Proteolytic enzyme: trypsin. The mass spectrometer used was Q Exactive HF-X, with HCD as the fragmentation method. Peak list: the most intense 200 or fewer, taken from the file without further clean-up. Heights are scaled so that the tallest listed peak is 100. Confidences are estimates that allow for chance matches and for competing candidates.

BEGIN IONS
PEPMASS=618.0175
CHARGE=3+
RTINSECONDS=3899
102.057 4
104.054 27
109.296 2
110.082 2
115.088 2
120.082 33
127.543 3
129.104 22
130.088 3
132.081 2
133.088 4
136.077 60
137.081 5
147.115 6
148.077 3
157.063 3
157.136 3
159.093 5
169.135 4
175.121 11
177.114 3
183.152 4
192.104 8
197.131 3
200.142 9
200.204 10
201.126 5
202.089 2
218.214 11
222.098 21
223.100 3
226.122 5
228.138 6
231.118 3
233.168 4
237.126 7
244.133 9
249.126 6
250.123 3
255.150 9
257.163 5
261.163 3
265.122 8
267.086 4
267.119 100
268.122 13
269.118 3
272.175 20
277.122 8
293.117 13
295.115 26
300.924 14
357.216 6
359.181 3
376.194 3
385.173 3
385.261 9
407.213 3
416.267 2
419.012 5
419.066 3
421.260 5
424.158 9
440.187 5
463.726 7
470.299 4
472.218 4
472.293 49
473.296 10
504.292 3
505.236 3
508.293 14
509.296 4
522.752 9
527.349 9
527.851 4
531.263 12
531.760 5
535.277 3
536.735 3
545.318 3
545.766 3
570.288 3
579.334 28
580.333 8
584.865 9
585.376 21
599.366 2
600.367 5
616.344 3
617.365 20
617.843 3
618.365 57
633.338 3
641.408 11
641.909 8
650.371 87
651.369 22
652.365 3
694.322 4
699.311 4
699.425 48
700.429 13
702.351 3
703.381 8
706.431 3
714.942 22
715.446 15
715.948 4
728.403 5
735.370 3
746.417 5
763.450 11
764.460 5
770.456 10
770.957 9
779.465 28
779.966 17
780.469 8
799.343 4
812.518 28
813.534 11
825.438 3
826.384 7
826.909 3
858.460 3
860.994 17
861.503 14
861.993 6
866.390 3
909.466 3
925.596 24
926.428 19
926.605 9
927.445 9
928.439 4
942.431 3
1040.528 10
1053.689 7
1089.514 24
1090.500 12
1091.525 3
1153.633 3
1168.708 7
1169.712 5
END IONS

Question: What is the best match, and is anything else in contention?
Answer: MYEFLDKLINISLPR [probable]

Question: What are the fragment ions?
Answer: 267.119 -> a2; 136.077 -> immonium Y; 472.293 -> y4; 699.425 -> y6; 120.082 -> immonium F; 812.518 -> y7; 779.465 -> y13++; 104.054 -> immonium M; 295.115 -> b2; 925.596 -> y8; 714.942 -> y12++; 585.376 -> y5; 272.175 -> y2; 860.994 -> y14++; 779.966 -> y13++ M+1; 715.446 -> y12++ M+1; 861.503 -> y14++ M+1; 268.122 -> a2 M+1; 700.429 -> y6 M+1; 293.117 -> internal-YE; 175.121 -> y1; 641.408 -> y11++; 1040.528 -> b8; 473.296 -> y4 M+1; 770.456 -> y13-H2O++; 527.349 -> y9++; 770.957 -> y13-H2O++ M+1; 255.150 -> y2-NH3; 424.158 -> b3; 927.445 -> b7; 584.865 -> y10++; 385.261 -> y3; 926.605 -> y8 M+1; 244.133 -> internal-DK; 277.122 -> internal-EF; 780.469 -> y13++ M+2; 641.909 -> y11++ M+1; 265.122 -> internal-YE-CO; 1168.708 -> y10; 1053.689 -> y9; 228.138 -> y4-NH3++; 249.126 -> internal-EF-CO; 357.216 -> internal-LDK; 1169.712 -> y10 M+1; 201.126 -> internal-IS; 440.187 -> internal-YEF; 137.081 -> immonium Y M+1; 715.948 -> y12++ M+2; 527.851 -> y9++ M+1; 233.168 -> internal-FL-CO; 102.057 -> immonium E; 799.343 -> b6; 376.194 -> internal-FLD; 261.163 -> internal-FL; 505.236 -> internal-EFLD; 706.431 -> y12-NH3++; 504.292 -> internal-FLDK
Probably mixed in: FGLDHEINYIAASFVR (3+, m/z 617.99): 421.260 -> y3; 508.293 -> y4; 579.334 -> y5; 650.371 -> y6; 763.450 -> y7; 1089.514 -> b9